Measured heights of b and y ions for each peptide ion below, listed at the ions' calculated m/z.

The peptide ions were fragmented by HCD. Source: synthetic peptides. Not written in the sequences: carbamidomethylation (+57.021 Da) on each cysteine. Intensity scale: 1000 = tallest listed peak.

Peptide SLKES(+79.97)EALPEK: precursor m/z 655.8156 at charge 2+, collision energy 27
147.113	140 "y1"
201.123	60 "b2"
276.155	40 "y2"
329.218	20 "b3"
373.208	1000 "y3"
458.261	90 "b4"
486.292	90 "y4"
555.758	460 "y9^2"
557.329	70 "y5"
612.300	60 "y10^2"
686.372	60 "y6"
825.339	40 "b7"
853.370	50 "y7"
938.423	320 "b8"
982.413	60 "y8"
1110.508	90 "y9"
1164.518	60 "b10"

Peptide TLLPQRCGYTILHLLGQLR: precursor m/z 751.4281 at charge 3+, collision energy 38
175.119	560 "y1"
215.139	740 "b2"
328.223	120 "b3"
418.759	220 "y7^2"
473.283	300 "y4"
545.279	100 "b9^2"
586.367	940 "y5"
699.451	1000 "y6"
772.424	100 "y13^2"
836.510	920 "y7"
949.594	370 "y8"
963.031	690 "y16^2"
1019.573	240 "y17^2"
1089.551	250 "b9"
1190.599	330 "b10"
1303.683	160 "b11"
1383.811	110 "y12"
1416.767	310 "b12"

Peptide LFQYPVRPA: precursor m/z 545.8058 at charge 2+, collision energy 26
187.108	70 "y2"
261.160	240 "b2"
270.169	120 "y5^2"
343.209	60 "y3"
389.218	390 "b3"
415.730	70 "y7^2"
442.277	30 "y4"
489.264	40 "y8^2"
539.330	1000 "y5"
552.282	70 "b4"
702.393	700 "y6"
830.452	580 "y7"
904.504	50 "b7"
977.520	50 "y8"

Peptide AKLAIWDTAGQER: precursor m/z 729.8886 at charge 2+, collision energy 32
175.119	60 "y1"
200.139	250 "b2"
304.162	10 "y2"
313.223	210 "b3"
342.216	20 "b6^2"
384.261	190 "b4"
432.220	20 "y3"
489.242	60 "y4"
497.345	130 "b5"
560.279	60 "y5"
661.326	320 "y6"
683.424	40 "b6"
694.370	60 "y12^2"
776.353	330 "y7"
798.451	30 "b7"
962.433	1000 "y8"
970.536	10 "b9"
1075.517	430 "y9"
1146.554	450 "y10"
1259.638	340 "y11"

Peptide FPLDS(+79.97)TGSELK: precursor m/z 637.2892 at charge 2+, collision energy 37
147.113	1000 "y1"
245.128	350 "b2"
260.197	690 "y2"
473.239	130 "b4"
476.271	120 "y4"
533.293	240 "y5"
563.755	300 "y10^2"
634.341	360 "y6"

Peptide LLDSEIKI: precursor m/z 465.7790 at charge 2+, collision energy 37
132.102	90 "y1"
227.175	200 "b2"
260.197	1000 "y2"
342.202	50 "b3"
373.281	190 "y3"
502.324	30 "y4"
558.277	40 "b5"
589.356	150 "y5"
704.383	270 "y6"
799.456	20 "b7"
817.467	110 "y7"

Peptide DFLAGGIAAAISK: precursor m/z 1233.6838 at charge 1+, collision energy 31
147.113	330 "y1"
234.145	610 "y2"
263.103	390 "b2"
347.229	240 "y3"
376.187	500 "b3"
418.266	930 "y4"
447.224	380 "b4"
489.303	820 "y5"
560.340	1000 "y6"
674.351	660 "b7"
745.388	750 "b8"
787.467	220 "y9"
816.425	620 "b9"
887.462	430 "b10"

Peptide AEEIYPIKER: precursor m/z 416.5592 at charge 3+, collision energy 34
175.119	180 "y1"
201.087	180 "b2"
304.162	60 "y2"
321.700	510 "y5^2"
330.130	30 "b3"
403.232	180 "y6^2"
432.257	270 "y3"
545.341	190 "y4"
642.393	1000 "y5"
805.457	310 "y6"
918.541	60 "y7"

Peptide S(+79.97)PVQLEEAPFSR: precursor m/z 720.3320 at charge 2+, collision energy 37
175.119	180 "y1"
262.151	40 "y2"
265.058	50 "b2"
364.127	240 "b3"
409.219	20 "y3"
492.185	30 "b4"
506.272	380 "y4"
577.309	490 "y5"
706.352	350 "y6"
835.394	440 "y7"
948.479	610 "y8"
1076.537	1000 "y9"
1175.605	100 "y10"

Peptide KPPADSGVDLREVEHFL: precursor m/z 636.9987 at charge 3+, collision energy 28
132.102	71 "y1"
226.155	214 "b2"
279.170	286 "y2"
416.229	71 "y3"
465.246	107 "y7^2"
509.272	36 "b5"
521.788	1000 "y8^2"
700.862	71 "y12^2"
747.383	321 "b14^2"
793.894	71 "y14^2"
815.913	500 "b15^2"
842.420	929 "y15^2"
867.421	321 "b9"
890.947	357 "y16^2"
1042.568	71 "y8"

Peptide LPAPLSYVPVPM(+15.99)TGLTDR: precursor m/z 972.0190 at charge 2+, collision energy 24
175.119	30 "y1"
211.144	70 "b2"
282.181	30 "b3"
379.234	40 "b4"
492.318	60 "b5"
561.299	40 "y5"
579.350	50 "b6"
742.413	110 "b7"
831.432	420 "y15^2"
841.482	410 "b8"
866.951	80 "y16^2"
906.435	260 "y8"
915.477	100 "y17^2"
1037.603	110 "b10"
1102.556	1000 "y10"
1201.625	180 "y11"
1364.688	130 "y12"
1451.720	90 "y13"
1564.804	40 "y14"
1661.857	60 "y15"
1732.894	50 "y16"